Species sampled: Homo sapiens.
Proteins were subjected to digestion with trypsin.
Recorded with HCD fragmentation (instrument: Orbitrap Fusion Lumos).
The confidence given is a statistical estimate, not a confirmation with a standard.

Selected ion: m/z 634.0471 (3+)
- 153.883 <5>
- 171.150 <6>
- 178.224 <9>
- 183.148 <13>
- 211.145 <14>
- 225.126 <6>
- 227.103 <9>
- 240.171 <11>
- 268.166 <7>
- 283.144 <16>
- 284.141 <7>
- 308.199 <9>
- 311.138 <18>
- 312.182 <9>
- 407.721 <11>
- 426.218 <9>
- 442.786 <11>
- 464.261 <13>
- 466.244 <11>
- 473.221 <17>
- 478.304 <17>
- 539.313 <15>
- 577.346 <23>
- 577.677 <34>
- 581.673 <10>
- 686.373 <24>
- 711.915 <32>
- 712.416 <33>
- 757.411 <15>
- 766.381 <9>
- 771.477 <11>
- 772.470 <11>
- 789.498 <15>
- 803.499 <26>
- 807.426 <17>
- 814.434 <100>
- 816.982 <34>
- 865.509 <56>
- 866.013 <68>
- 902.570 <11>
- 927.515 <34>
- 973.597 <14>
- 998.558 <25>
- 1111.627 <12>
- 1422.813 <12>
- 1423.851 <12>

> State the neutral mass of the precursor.
That works out to 1899.119 Da: (m/z − 1.00728) × 3.

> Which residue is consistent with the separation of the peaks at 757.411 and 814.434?
The distance between the peaks is 57.023, which fits the residue mass of glycine (G), 57.021.

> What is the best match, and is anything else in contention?
1) [Carbamidomethyl]-LPPLPLTLALGAFLNHR, probability 85%

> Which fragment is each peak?
814.434,y7
866.013,y16²⁺ iso1
865.509,y16²⁺
577.677,y16³⁺ iso1
927.515,y8
816.982,y15²⁺
712.416,y13²⁺ iso1
711.915,y13²⁺
998.558,y9
686.373,y5
577.346,y16³⁺
478.304,b4
757.411,y6
539.313,y4
789.498,b7
973.597,b9
211.145,internal PL
183.148,internal PL-CO
464.261,y8²⁺
1422.813,y13
1111.627,y10
771.477,b7-H2O
407.721,y7²⁺
240.171,a2
902.570,b8
308.199,internal PPL
426.218,y3
312.182,y2
268.166,b2